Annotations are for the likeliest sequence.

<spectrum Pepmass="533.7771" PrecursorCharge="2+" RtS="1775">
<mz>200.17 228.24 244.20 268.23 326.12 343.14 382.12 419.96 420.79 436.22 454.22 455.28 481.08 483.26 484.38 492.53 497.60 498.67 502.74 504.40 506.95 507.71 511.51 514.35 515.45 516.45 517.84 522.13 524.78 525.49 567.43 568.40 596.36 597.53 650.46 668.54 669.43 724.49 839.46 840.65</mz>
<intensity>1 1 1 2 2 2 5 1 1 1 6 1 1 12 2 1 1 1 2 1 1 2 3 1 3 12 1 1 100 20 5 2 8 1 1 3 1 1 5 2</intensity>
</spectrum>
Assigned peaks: b3-NH3 at 326.12; b3 at 343.14; y3 at 382.12; b4-NH3 at 454.22; b4-NH3 isotope at 455.28; y4 at 483.26; y4 isotope at 484.38; parent-H2O++ at 524.78; b5-NH3 at 567.43; b5-NH3 isotope at 568.40; y5 at 596.36; y5 isotope at 597.53; y7 at 839.46; y7 isotope at 840.65
ID: QVDQLTNDK(+6.02)
Probability correct: 99%
Alternatives: none
Precursor mass error: -0.1 ppm
Matched intensity: 69%
Backbone bonds with an ion: 5 of 8
Source protein: Vimentin (VIM, P08670)
Order not shown by the fragments: Q1-V2, N7-K9

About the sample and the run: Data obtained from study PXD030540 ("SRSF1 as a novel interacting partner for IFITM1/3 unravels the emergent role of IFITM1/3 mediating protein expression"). The material is from Homo sapiens. The digest was prepared with trypsin. Setup: LTQ Orbitrap Elite, CID. Fragments were measured at unit resolution, so match them within 0.5 m/z.